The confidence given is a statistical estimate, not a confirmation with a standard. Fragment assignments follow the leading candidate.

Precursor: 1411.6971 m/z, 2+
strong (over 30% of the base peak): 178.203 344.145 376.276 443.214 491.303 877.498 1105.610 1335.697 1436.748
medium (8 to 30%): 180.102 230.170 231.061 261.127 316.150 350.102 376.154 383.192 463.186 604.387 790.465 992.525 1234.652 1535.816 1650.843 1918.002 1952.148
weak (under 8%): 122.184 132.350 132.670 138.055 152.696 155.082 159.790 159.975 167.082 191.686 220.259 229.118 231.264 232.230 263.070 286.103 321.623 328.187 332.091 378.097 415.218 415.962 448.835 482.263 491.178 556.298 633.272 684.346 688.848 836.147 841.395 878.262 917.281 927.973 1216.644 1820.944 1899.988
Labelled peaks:
m/z 376.28: y1 +K(+229.16)
m/z 491.30: y2 +D
m/z 604.39: y3 +I
m/z 790.47: y4 +W
m/z 877.50: y5 +S
m/z 992.53: y6 +D
m/z 1105.61: y7 +L
m/z 1234.65: y8 +E
m/z 1335.70: y9 +T
m/z 1436.75: y10 +T
m/z 1535.82: y11 +V
m/z 1650.84: y12 +D
m/z 1820.94: y14 +GI
m/z 1918.00: y15 +P
m/z 231.06: b2 +DD
m/z 344.15: b3 +L
m/z 443.21: b4 +V
m/z 556.30: b5 +L
m/z 1216.64: y8-H2O
m/z 1899.99: y15-H2O
m/z 841.40: b8-CH4SO
m/z 316.15: a3
m/z 415.22: a4
m/z 155.08: internal PG
m/z 229.12: internal DL
m/z 261.13: internal LM(+15.99)
m/z 263.07: internal M(+15.99)D
m/z 328.19: internal DLV
m/z 332.09: internal M(+15.99)DS-H2O
m/z 350.10: internal M(+15.99)DS
m/z 376.15: internal LM(+15.99)D
m/z 383.19: internal PGID
m/z 463.19: internal LM(+15.99)DS
m/z 482.26: internal PGIDV
m/z 230.17: whole tag
Interpretation: DDLVLM(+15.99)DSPGIDVTTELDSWIDK(+229.16), probability 0.98
Modifications: oxidation on M6 and a TMT 6/10/11-plex tag on K23; Elemental formula: C120[13C]4H197N26[15N]O45S; Precursor error: +0.5 ppm; Matched intensity: 76%; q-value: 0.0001; From protein: Mitofusin-2 (Mfn2, Q80U63); Taxon: Mus musculus; Measured neutral mass: 2821.380 Da

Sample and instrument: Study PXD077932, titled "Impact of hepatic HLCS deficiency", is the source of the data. Source species: Mus musculus. Experimental condition: run type: fraction series; material: liver; genotype: Hlcs floxed; time: 24 h fasted; tmt mix: eGFP-injected control and iCre-injected Hlcs liver knockout; fraction: 19. Protein cleavage by trypsin. Mass spectrometer: Orbitrap Fusion Lumos. Fragmentation method: HCD.